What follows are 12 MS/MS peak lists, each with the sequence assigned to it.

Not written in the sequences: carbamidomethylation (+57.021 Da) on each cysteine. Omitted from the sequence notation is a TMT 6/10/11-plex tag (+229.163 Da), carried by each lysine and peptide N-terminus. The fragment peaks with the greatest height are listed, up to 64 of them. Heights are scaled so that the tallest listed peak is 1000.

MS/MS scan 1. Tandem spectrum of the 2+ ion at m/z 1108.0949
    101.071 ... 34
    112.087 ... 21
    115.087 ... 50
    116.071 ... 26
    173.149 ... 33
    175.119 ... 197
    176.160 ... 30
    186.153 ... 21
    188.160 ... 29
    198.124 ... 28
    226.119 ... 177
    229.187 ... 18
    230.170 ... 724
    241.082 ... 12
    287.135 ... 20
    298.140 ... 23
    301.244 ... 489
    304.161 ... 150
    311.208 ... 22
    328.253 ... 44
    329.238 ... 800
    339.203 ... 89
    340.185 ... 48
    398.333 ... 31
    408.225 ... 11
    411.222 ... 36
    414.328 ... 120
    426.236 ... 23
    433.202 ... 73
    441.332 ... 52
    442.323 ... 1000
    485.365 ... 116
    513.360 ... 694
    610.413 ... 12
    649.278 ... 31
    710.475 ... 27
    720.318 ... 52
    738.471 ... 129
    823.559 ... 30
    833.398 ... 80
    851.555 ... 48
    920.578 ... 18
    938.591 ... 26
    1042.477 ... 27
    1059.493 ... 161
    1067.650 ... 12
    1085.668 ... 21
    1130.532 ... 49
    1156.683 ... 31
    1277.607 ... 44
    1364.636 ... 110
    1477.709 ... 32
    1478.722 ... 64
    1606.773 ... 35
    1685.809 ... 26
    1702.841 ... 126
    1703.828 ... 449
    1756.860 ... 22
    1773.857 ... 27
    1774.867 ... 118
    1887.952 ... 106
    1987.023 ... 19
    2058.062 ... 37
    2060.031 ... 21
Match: VLAPQISFAPEIASEEER
Conf.: 99%
Other contenders: -
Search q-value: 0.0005
Marked peaks: 101.071 immonium Q; 112.087 immonium R-NH3; 175.119 y(1); 198.124 internal PQ-CO; 226.119 internal PQ; 230.170 intact tag; 287.135 y(2)-NH3; 298.140 internal APE; 301.244 a(1); 304.161 y(2); 329.238 b(1); 339.203 internal PQI; 340.185 internal PEI; 411.222 internal APEI; 414.328 a(2); 426.236 internal PQIS; 433.202 y(3); 442.323 b(2); 485.365 a(3); 513.360 b(3); 610.413 b(4); 649.278 y(5); 710.475 a(5); 720.318 y(6); 738.471 b(5); 823.559 a(6); 833.398 y(7); 851.555 b(6); 920.578 b(7)-H2O; 938.591 b(7); 1042.477 y(9)-NH3; 1059.493 y(9); 1067.650 b(8)-H2O; 1085.668 b(8); 1130.532 y(10); 1156.683 b(9); 1277.607 y(11); 1364.636 y(12); 1477.709 y(13); 1685.809 y(15)-NH3; 1702.841 y(15); 1756.860 y(16)-NH3; 1773.857 y(16)

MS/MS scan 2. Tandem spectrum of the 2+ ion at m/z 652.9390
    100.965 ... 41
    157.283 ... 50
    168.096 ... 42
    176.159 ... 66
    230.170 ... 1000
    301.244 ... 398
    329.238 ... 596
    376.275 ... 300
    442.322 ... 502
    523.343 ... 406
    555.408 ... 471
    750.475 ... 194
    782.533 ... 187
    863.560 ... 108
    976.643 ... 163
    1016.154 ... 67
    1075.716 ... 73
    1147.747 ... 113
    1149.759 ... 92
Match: VLLVQFK
Conf.: 99%
Other contenders: -
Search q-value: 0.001
Marked peaks: 230.170 intact tag; 301.244 a(1); 329.238 b(1); 376.275 y(1); 442.322 b(2); 523.343 y(2); 555.408 b(3); 750.475 y(4); 782.533 b(5); 863.560 y(5); 976.643 y(6)

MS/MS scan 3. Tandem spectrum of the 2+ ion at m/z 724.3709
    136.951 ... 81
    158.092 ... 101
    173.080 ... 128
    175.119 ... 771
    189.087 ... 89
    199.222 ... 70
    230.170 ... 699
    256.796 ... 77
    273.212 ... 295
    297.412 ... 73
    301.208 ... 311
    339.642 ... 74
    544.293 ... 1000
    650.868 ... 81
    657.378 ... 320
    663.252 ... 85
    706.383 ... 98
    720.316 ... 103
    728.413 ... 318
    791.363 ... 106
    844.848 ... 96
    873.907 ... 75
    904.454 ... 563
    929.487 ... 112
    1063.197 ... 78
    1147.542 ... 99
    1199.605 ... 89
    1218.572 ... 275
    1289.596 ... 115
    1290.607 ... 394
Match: AQDLASNQSER
Conf.: 99%
Other contenders: -
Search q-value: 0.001
Marked peaks: 158.092 y(1)-NH3; 175.119 y(1); 230.170 intact tag; 273.212 a(1); 301.208 b(1); 544.293 b(3); 657.378 b(4); 728.413 b(5); 791.363 y(7); 904.454 y(8); 929.487 b(7); 1147.542 y(10)

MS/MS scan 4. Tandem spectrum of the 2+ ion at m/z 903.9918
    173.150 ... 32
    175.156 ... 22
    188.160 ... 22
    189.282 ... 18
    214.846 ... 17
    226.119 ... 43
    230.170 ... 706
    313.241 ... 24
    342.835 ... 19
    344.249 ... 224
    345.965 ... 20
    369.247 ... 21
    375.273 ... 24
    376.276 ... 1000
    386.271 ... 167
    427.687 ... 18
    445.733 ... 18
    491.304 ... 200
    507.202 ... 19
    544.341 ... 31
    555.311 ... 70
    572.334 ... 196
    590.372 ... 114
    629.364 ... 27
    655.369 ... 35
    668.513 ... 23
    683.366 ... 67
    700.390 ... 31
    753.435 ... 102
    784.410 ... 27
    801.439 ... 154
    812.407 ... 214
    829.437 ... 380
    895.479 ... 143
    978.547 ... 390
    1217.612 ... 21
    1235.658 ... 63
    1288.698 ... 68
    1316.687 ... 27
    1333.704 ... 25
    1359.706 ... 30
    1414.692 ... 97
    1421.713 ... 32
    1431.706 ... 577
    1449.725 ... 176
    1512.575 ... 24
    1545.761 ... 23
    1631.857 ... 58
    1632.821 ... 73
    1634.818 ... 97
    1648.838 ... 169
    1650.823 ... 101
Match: RGEGAEPQYVDK
Conf.: 99%
Other contenders: -
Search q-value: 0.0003
Marked peaks: 226.119 internal PQ; 230.170 intact tag; 376.276 y(1); 386.271 b(1); 491.304 y(2); 544.341 a(3); 555.311 b(3)-NH3; 572.334 b(3); 590.372 y(3); 629.364 b(4); 683.366 b(5)-NH3; 700.390 b(5); 753.435 y(4); 801.439 a(6); 812.407 b(6)-NH3; 829.437 b(6); 895.479 precursor-NH3²⁺; 978.547 y(6); 1217.612 b(9); 1235.658 y(9); 1316.687 b(10); 1414.692 b(11)-NH3; 1421.713 y(11); 1431.706 b(11)

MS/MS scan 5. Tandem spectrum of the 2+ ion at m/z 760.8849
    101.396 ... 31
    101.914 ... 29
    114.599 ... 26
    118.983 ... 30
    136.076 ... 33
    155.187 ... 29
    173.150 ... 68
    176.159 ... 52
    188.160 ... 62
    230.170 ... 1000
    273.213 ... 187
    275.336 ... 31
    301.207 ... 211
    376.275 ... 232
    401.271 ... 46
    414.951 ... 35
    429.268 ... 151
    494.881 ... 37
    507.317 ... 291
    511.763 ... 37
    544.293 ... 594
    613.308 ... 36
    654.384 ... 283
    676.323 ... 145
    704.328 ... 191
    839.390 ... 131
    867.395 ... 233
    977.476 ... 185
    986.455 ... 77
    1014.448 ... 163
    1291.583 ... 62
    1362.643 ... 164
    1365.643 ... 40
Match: AQDCYFMK
Conf.: 99%
Other contenders: -
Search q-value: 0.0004
Marked peaks: 136.076 immonium Y; 230.170 intact tag; 273.213 a(1); 301.207 b(1); 376.275 y(1); 401.271 a(2); 429.268 b(2); 507.317 y(2); 544.293 b(3); 654.384 y(3); 676.323 a(4); 704.328 b(4); 839.390 a(5); 867.395 b(5); 977.476 y(5); 986.455 a(6); 1014.448 b(6)

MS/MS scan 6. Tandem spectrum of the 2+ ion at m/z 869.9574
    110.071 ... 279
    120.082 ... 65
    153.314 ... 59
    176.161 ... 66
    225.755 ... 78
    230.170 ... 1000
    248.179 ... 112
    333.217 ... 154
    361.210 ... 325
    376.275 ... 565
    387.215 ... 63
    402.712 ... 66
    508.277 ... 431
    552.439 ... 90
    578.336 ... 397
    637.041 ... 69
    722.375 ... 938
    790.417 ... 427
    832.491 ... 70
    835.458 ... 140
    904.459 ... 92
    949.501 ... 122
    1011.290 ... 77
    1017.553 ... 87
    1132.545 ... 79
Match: MFVDLNPDSDK
Conf.: 99%
Other contenders: -
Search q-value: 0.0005
Marked peaks: 120.082 immonium F; 230.170 intact tag; 333.217 a(1); 361.210 b(1); 376.275 y(1); 508.277 b(2); 578.336 y(3); 722.375 b(4); 790.417 y(5); 835.458 b(5); 904.459 y(6); 949.501 b(6); 1017.553 y(7)

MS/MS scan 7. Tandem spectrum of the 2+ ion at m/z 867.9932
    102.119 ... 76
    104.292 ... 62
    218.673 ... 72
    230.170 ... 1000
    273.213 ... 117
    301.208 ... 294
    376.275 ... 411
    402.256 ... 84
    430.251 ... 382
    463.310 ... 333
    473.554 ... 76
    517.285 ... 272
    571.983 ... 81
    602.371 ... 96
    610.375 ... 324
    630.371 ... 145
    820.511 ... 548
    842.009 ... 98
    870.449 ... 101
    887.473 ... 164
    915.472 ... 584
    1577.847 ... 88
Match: AESLNGNPLFSK
Conf.: 99%
Other contenders: -
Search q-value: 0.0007
Marked peaks: 230.170 intact tag; 273.213 a(1); 301.208 b(1); 376.275 y(1); 402.256 a(2); 430.251 b(2); 463.310 y(2); 517.285 b(3); 602.371 a(4); 610.375 y(3); 630.371 b(4); 820.511 y(5); 915.472 b(7)

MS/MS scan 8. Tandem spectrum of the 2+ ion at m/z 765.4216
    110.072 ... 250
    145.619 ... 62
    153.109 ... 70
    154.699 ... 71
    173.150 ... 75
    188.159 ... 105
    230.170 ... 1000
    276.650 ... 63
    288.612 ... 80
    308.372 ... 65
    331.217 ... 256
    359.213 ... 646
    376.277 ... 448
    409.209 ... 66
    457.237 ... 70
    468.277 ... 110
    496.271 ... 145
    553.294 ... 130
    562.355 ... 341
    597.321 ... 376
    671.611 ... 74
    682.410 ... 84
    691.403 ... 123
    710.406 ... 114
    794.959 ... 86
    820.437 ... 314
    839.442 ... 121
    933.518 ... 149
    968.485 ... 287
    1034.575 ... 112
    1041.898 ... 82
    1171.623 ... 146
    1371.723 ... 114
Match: EHTIEEWK
Conf.: 99%
Other contenders: -
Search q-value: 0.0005
Marked peaks: 110.072 immonium H; 230.170 intact tag; 331.217 a(1); 359.213 b(1); 376.277 y(1); 468.277 a(2); 496.271 b(2); 562.355 y(2); 597.321 b(3); 682.410 a(4); 691.403 y(3); 710.406 b(4); 820.437 y(4); 839.442 b(5); 933.518 y(5); 968.485 b(6); 1034.575 y(6); 1171.623 y(7)

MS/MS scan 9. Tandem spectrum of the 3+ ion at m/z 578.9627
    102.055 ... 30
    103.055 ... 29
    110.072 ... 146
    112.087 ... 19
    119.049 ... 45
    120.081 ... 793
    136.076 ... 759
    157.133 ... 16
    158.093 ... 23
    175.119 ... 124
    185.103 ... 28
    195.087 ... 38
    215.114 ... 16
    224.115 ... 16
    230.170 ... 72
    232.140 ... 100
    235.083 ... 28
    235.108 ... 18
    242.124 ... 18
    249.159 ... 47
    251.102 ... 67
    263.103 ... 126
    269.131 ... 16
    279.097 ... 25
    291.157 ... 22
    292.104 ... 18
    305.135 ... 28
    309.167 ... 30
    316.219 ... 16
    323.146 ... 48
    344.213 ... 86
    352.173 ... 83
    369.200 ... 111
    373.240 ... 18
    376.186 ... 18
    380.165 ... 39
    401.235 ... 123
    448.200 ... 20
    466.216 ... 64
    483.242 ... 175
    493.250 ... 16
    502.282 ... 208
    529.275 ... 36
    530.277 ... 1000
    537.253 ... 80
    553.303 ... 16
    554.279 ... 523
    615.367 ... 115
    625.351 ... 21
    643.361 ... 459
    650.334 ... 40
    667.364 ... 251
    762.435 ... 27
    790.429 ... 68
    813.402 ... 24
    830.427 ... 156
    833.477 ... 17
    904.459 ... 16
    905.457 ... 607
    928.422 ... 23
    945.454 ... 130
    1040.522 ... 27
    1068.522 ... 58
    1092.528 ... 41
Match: NGEIFDYLANHGR
Conf.: 99%
Other contenders: -
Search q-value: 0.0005
Marked peaks: 102.055 immonium E; 110.072 immonium H; 112.087 immonium R-NH3; 120.081 immonium F; 136.076 immonium Y; 158.093 y(1)-NH3; 175.119 y(1); 185.103 y(3)²⁺; 195.087 internal HG; 215.114 y(2)-NH3; 230.170 intact tag; 232.140 y(2); 235.108 internal FD-CO; 242.124 y(4)²⁺; 251.102 internal DY-CO; 263.103 internal FD; 269.131 y(5)-NH3²⁺; 279.097 internal DY; 316.219 a(1); 323.146 internal ANH; 344.213 b(1); 352.173 y(3)-NH3; 369.200 y(3); 373.240 a(2); 376.186 internal IFD; 380.165 internal ANHG; 401.235 b(2); 466.216 y(4)-NH3; 483.242 y(4); 502.282 a(3); 530.277 b(3); 537.253 y(5)-NH3; 554.279 y(5); 615.367 a(4); 625.351 b(4)-H2O; 643.361 b(4); 650.334 y(6)-NH3; 667.364 y(6); 762.435 a(5); 790.429 b(5); 813.402 y(7)-NH3; 830.427 y(7); 905.457 b(6); 928.422 y(8)-NH3; 945.454 y(8); 1040.522 a(7); 1068.522 b(7); 1092.528 y(9)

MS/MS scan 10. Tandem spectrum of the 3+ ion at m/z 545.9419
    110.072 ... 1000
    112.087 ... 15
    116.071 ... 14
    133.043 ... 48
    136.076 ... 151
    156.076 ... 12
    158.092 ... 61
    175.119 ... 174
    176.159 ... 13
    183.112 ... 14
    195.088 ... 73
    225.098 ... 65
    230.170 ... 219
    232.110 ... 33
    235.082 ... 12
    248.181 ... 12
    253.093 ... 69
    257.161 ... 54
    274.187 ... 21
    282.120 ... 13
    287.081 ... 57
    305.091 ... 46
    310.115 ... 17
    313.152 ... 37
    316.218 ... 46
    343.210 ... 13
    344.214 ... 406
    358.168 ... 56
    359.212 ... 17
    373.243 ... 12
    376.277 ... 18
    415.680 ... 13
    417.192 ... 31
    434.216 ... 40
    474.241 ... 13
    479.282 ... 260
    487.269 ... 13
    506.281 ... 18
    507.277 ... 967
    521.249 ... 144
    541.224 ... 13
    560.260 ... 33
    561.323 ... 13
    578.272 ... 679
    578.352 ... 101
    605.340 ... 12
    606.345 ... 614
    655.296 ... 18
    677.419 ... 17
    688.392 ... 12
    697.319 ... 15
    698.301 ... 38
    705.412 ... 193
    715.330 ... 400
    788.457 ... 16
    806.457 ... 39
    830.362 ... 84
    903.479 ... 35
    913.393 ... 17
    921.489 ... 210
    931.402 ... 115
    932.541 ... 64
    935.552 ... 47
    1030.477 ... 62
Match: NYVVTDHGSCVR
Conf.: 99%
Other contenders: -
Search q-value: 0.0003
Marked peaks: 110.072 immonium H; 112.087 immonium R-NH3; 133.043 immonium C(cam); 136.076 immonium Y; 158.092 y(1)-NH3; 175.119 y(1); 195.088 internal HG; 225.098 internal DH-CO; 230.170 intact tag; 253.093 internal DH; 257.161 y(2)-NH3; 274.187 y(2); 282.120 internal HGS; 287.081 internal GSC-H2O; 305.091 internal GSC; 310.115 internal DHG; 316.218 a(1); 344.214 b(1); 358.168 y(6)²⁺; 415.680 y(7)²⁺; 417.192 y(3)-NH3; 434.216 y(3); 479.282 a(2); 507.277 b(2); 521.249 y(4); 560.260 y(5)-H2O; 578.272 y(5); 578.352 a(3); 606.345 b(3); 677.419 a(4); 688.392 b(4)-NH3; 697.319 y(6)-H2O; 698.301 y(6)-NH3; 705.412 b(4); 715.330 y(6); 788.457 b(5)-H2O; 806.457 b(5); 830.362 y(7); 903.479 b(6)-H2O; 913.393 y(8)-H2O; 921.489 b(6); 931.402 y(8); 1030.477 y(9)

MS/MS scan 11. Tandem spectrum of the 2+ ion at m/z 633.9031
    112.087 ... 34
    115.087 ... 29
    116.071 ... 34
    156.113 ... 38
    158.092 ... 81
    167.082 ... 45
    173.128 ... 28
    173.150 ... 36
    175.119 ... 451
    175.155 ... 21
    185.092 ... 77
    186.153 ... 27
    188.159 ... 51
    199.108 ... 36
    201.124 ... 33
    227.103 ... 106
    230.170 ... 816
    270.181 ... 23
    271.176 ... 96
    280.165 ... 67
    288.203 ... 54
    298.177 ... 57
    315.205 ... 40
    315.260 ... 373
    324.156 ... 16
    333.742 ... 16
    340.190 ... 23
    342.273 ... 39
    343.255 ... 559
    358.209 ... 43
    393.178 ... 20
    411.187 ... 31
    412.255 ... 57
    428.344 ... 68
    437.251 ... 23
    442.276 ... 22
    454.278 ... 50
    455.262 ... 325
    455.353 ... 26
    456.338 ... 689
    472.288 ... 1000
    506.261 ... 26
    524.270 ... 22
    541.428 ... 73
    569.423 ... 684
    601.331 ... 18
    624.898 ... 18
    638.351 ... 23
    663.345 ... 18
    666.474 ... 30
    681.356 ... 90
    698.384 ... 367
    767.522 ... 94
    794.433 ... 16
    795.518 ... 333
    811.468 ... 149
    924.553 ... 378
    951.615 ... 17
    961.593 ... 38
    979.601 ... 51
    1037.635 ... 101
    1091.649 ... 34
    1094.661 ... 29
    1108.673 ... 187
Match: ILLPEPSIR
Conf.: 99%
Other contenders: -
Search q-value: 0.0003
Marked peaks: 112.087 immonium R-NH3; 158.092 y(1)-NH3; 167.082 internal PS-H2O; 173.128 internal SI-CO; 175.119 y(1); 185.092 internal PS; 199.108 internal PE-CO; 201.124 internal SI; 227.103 internal PE; 230.170 intact tag; 271.176 y(2)-NH3; 280.165 internal PSI-H2O; 288.203 y(2); 298.177 internal PSI; 315.260 a(1); 324.156 internal PEP; 343.255 b(1); 358.209 y(3)-NH3; 411.187 internal PEPS; 428.344 a(2); 454.278 y(4)-H2O; 455.262 y(4)-NH3; 456.338 b(2); 472.288 y(4); 524.270 internal PEPSI; 541.428 a(3); 569.423 b(3); 601.331 y(5); 624.898 precursor-H2O²⁺; 666.474 b(4); 681.356 y(6)-NH3; 698.384 y(6); 767.522 a(5); 795.518 b(5); 811.468 y(7); 924.553 y(8); 951.615 a(7); 961.593 b(7)-H2O; 979.601 b(7)

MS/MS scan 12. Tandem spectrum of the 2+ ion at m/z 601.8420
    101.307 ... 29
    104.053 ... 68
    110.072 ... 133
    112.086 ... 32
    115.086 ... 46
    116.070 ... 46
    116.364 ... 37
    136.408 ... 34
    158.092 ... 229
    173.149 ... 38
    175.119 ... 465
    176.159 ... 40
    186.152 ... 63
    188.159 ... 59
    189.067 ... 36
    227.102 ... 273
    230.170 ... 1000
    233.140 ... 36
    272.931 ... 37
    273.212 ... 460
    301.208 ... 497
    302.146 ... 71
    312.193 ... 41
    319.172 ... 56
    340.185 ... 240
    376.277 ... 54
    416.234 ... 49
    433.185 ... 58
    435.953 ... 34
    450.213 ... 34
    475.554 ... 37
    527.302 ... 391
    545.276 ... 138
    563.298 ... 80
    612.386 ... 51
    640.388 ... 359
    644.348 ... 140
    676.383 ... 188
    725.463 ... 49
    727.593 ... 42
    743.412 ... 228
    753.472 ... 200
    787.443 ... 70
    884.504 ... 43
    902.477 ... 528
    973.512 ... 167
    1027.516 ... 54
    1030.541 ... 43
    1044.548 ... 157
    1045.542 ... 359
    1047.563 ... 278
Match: APEILMGSR
Conf.: 99%
Other contenders: -
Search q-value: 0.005
Marked peaks: 104.053 immonium M; 112.086 immonium R-NH3; 158.092 y(1)-NH3; 175.119 y(1); 189.067 internal MG; 227.102 internal PE; 230.170 intact tag; 273.212 a(1); 301.208 b(1); 302.146 y(3)-NH3; 319.172 y(3); 340.185 internal PEI; 433.185 y(4)-NH3; 450.213 y(4); 527.302 b(3); 563.298 y(5); 640.388 b(4); 676.383 y(6); 753.472 b(5); 884.504 b(6); 902.477 y(8)

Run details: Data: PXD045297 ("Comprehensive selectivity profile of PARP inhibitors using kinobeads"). Sampled organism(s): Homo sapiens. Lysate mix (HEK293, K-562, placenta, HepG2) incubated with kinobeads and inhibitor dose series (30 uM start, 5-fold dilution); TMT labelled, no offline fractionation, Orbitrap LC-MS/MS. Digested with trypsin.